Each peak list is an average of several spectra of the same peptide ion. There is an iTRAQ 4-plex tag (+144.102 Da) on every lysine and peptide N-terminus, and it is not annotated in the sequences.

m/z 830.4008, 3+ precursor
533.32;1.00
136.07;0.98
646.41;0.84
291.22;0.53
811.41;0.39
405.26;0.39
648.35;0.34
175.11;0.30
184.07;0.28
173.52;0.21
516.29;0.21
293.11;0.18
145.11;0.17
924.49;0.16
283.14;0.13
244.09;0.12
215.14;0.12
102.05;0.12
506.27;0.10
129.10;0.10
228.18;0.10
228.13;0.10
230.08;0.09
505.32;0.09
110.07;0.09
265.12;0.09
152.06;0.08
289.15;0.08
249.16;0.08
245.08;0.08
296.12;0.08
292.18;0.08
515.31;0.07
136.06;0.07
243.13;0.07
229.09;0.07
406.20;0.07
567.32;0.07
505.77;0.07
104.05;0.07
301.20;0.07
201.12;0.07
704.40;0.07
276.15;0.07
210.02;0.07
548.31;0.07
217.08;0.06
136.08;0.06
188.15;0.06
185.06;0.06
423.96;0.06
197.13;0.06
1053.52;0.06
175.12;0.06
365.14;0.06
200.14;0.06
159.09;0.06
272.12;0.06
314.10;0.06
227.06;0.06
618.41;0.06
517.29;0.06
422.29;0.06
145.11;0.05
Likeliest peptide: FLQIPS[Phospho]ESFYELYDQNK (prob. 55%) / FLQIPSES[Phospho]FYELYDQNK (prob. 35%)
The peaks do not settle the modification site.
Identified fragments (best match):
- 102.05: imm E
- 136.07: imm Y
- 145.11: intact tag
- 215.14: internal EL-28
- 217.08: internal ES
- 243.13: internal EL
- 244.09: internal DQ
- 265.12: internal YE-28
- 291.22: y1
- 292.18: b1
- 293.11: internal YE
- 405.26: b2
- 406.20: internal YEL
- 505.32: a3
- 515.31: b3-18
- 516.29: b3-17
- 517.29: b3-17+i
- 533.32: b3
- 618.41: a4
- 646.41: b4
- 648.35: y4
- 811.41: y5
- 924.49: y6
- 1053.52: y7

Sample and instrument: Material from Plasmodium falciparum was analysed. Frag. method: HCD.